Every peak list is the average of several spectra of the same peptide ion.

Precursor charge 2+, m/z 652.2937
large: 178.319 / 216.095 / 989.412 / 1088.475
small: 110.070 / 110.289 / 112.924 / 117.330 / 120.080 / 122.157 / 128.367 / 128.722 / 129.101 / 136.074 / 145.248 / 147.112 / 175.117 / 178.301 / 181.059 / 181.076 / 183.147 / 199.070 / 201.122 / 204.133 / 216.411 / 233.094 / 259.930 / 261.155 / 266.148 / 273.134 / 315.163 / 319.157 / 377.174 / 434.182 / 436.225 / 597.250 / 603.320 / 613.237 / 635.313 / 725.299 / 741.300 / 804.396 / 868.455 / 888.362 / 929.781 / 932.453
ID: SQVTFQ[Oxidation]YDDGK
How sure: confident
PTMs: oxidation on Q6; Share of listed intensity explained: 57%; Source protein: S-adenosylmethionine synthase (metK, P0A817); Protein positions: 167-177
Peaks accounted for: immonium F at 120.080; y(1)-18 at 129.101; immonium Y at 136.074; y(1) at 147.112; b(2)-17 at 199.070; int(VT) at 201.122; y(2) at 204.133; b(2) at 216.095; b(3) at 315.163; y(3) at 319.157; y(4) at 434.182; y(5) at 597.250; y(6) at 741.300; y(7) at 888.362; y(8) at 989.412; y(9) at 1088.475

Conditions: The analysed material came from Escherichia coli. Fragmentation mode: HCD.